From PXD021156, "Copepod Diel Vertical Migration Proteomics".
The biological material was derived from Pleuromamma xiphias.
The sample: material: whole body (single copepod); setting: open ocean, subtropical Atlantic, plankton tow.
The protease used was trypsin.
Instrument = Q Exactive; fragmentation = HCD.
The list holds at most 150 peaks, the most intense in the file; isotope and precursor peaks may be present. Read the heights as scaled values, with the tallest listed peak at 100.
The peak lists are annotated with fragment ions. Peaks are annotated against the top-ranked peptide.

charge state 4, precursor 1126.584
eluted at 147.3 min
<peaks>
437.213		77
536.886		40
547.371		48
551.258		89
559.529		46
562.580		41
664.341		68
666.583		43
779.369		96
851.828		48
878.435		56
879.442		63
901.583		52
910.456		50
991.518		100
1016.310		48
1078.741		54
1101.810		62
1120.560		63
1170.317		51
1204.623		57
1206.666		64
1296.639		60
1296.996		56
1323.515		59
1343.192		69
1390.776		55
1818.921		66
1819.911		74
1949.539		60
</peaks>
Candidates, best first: unassigned